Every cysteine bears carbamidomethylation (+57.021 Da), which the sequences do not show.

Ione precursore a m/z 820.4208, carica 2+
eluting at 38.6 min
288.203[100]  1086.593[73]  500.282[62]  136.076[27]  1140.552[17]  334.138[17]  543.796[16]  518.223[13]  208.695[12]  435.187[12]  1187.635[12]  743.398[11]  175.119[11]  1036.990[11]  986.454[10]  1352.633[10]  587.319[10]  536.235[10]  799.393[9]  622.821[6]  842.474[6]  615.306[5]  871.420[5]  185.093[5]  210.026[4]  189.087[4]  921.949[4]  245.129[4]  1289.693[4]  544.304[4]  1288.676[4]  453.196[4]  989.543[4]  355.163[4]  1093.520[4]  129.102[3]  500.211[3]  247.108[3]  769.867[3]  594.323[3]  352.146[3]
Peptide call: TSYTTPFVKDPDLR
Match confidence: 0.99
Modifications: none
Molecular formula: C74H114N18O24
Calculated mass: 1638.8253 Da
Mass error: +1.0 ppm
Intensity explained: 80%
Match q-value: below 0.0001
Species: Amycolatopsis mediterranei
Assignments: 288.203 y2 | 1086.593 y9 | 500.282 y4 | 136.076 imm. Y | 1140.552 b10 | 334.138 b3-H2O | 543.796 y9²⁺ | 435.187 b4-H2O | 1187.635 y10 | 743.398 y6 | 175.119 y1 | 1352.633 b12 | 587.319 internal-PFVKD | 536.235 b5-H2O | 842.474 y7 | 615.306 y5 | 189.087 b2 | 245.129 internal-PF | 1288.676 y11 | 453.196 b4 | 989.543 y8 | 594.323 y10²⁺ | 352.146 b3

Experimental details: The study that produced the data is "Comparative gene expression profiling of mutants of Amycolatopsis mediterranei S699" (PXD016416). Source species: Amycolatopsis mediterranei S699. Sample conditions: material: cells. The digest was prepared with trypsin. Acquisition was done on Q Exactive.